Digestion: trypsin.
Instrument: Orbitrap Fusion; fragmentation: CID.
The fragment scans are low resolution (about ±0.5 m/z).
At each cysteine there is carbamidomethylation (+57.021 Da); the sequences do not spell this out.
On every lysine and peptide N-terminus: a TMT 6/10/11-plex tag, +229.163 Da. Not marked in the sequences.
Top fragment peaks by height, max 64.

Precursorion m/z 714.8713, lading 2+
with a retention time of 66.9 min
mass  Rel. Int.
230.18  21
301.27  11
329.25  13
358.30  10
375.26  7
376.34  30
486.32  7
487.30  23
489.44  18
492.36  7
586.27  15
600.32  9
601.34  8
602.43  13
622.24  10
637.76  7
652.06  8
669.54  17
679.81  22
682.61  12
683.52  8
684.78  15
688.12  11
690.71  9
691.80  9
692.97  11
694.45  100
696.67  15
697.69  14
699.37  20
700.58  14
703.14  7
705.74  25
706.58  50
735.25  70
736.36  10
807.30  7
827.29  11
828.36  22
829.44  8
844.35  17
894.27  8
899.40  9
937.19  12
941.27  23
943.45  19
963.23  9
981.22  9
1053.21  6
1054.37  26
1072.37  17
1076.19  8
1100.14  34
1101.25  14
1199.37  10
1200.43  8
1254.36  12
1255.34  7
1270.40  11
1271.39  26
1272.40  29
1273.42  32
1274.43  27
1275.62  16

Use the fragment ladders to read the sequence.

The precursor at m/z 714.8713, charge 2+, has a neutral mass of 1427.728 Da.

y series, read from the C-terminus, starting from water plus a proton (19.018):
y ion 622.24: +603.22 = unidentified residues
y ion 735.25: +113.01 = L/I
y ion 937.19: +201.94 = a gap consistent with A + M, or D + S, or T + T
y ion 1100.14: +162.95 = Y
Last y -> MH+ (whole peptide): 328.60 = V with the terminal +229.16

b series | from N-terminus | start H+ (1.007):
b1 329.25: +328.24 = V with the terminal +229.16
b2 492.36: +163.11 = Y
b4 694.45: +202.09 = a gap consistent with A + M, or D + S, or T + T
b5 807.30: +112.85 = L/I
b6 894.27: +86.97 = S
b7 981.22: +86.95 = S
b9 1254.36: +273.14 = a gap consistent with C(+57.02) + L/I, or S + W
What is left from the last b ion to MH+ less water: 156.36 = R

Reading, N- to C-terminus: VY[202.09 Da]LSS[273.14 Da]R (unresolved stretches are given as masses). Read L as L or I.

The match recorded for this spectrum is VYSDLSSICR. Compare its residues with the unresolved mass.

202.09 Da is SD, whose residues add up to 202.059.
273.14 Da is IC[+57.0215], whose residues add up to 273.115.
Total: 1427.728 Da calculated, 1427.728 Da from the precursor.

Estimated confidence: 0.99
Ion assignments:
m/z 694.45: b4
m/z 735.25: y6
m/z 706.58: precursor-NH3 2+
m/z 1100.14: y9
m/z 705.74: precursor-H2O 2+
m/z 1101.25: y9 M+1
m/z 329.25: b1
m/z 1254.36: b9
m/z 937.19: y8
m/z 301.27: a1
m/z 622.24: y5
m/z 736.36: y6 M+1
m/z 981.22: b7
m/z 894.27: b6
m/z 807.30: b5
m/z 1255.34: b9 M+1
m/z 492.36: b2